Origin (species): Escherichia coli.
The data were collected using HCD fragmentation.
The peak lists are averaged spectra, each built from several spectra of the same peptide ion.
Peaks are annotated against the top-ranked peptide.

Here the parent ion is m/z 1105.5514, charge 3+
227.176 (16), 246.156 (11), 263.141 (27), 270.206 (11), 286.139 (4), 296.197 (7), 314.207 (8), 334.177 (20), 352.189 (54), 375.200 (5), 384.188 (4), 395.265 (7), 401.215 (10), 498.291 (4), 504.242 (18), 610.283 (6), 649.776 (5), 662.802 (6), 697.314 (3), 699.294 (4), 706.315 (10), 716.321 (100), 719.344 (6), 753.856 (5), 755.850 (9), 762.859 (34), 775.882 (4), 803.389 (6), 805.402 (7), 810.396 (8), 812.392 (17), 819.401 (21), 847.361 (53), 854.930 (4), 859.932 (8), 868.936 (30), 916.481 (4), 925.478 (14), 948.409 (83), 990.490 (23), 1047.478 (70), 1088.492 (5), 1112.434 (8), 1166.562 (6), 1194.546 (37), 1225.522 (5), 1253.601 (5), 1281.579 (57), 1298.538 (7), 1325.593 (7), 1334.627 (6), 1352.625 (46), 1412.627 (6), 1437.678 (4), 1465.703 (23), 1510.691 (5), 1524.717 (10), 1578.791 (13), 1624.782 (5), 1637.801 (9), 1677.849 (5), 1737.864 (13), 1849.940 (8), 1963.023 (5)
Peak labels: 246.16 is y2; 375.20 is y3; 504.24 is y4; 716.32 is y6; 847.36 is y7; 948.41 is y8; 1047.48 is y9; 1194.55 is y10; 1281.58 is y11; 1465.70 is y13; 1578.79 is y14; 1677.85 is y15; 227.18 is b2; 314.21 is b3; 1166.56 is b12; 1253.60 is b13; 1524.72 is b16; 762.86 is b16++; 1637.80 is b17; 819.40 is b17++; 868.94 is b18++; 1849.94 is b19; 925.48 is b19++; 1963.02 is b20; 699.29 is y6-NH3; 296.20 is b3-H2O; 395.27 is b4-H2O; 753.86 is b16-H2O++; 810.40 is b17-H2O++; 859.93 is b18-H2O++; 916.48 is b19-H2O++; 286.14 is int GDI; 334.18 is int SFV
Peptide candidates:
  IISVN[+0.9840]GAAAHC[+57.0215]ASVGDIVIIASFVTMPDEEAR [very high]
PTMs: deamidation on N5 and carbamidomethylation on C11
Calculated mass: 3313.6323 Da
Backbone bonds with an ion: 18 of 31
From protein: Aspartate 1-decarboxylase (panD, P0A790)
Protein's organism: Escherichia coli